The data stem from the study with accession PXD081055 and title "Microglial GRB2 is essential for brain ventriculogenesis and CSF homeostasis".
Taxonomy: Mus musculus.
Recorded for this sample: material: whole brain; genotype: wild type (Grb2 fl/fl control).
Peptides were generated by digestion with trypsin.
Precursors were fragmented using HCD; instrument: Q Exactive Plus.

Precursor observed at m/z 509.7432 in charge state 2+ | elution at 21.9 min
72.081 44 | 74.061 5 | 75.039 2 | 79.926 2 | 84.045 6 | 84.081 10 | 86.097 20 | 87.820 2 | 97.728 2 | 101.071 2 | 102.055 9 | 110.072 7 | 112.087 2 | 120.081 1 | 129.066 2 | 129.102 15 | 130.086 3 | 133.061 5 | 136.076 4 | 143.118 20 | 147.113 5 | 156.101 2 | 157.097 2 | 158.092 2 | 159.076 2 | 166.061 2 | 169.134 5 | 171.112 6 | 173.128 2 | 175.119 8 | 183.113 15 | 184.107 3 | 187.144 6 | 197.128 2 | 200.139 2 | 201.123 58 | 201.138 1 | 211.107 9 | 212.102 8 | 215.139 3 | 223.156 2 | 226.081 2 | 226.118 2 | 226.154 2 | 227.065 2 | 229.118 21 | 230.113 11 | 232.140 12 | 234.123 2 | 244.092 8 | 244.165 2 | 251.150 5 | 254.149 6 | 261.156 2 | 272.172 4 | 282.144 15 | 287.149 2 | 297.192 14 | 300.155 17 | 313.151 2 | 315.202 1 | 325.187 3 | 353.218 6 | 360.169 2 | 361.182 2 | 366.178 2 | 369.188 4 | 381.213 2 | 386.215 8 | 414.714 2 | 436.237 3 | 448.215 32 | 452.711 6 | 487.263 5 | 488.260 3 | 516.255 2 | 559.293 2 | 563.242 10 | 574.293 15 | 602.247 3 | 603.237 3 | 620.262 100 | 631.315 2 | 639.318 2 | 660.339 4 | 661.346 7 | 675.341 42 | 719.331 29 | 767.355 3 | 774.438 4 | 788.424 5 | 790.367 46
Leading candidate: EVAVGDSEGR
How sure: confident, 99%
Other possibilities: none
Modified residues: none; Elemental formula: C40H67N13O18; Theoretical neutral mass: 1017.4727 Da; Mass error: -0.8 ppm; Protein match: Cytoplasmic dynein 1 intermediate chain 1 (Dync1i1, O88485); Location: 575-584; Precursor neutral mass: 1017.472 Da; Residues the ladder does not order: E1-V2
Fragment annotation: [(620.262, "y6"), (201.123, "a2"), (790.367, "y8"), (72.081, "immonium V"), (448.215, "y4"), (719.331, "y7"), (229.118, "b2"), (143.118, "internal-VA-CO"), (300.155, "b3"), (282.144, "b3-H2O"), (129.102, "internal-VG-CO"), (232.140, "y2"), (563.242, "y5"), (102.055, "a1"), (211.107, "b2-H2O"), (175.119, "y1"), (171.112, "internal-VA"), (84.045, "immonium E-H2O"), (602.247, "y6-H2O"), (603.237, "y6-NH3"), (360.169, "y7 2+"), (112.087, "immonium R-NH3"), (361.182, "y3"), (158.092, "y1-NH3"), (381.213, "b4-H2O"), (157.097, "internal-VG")]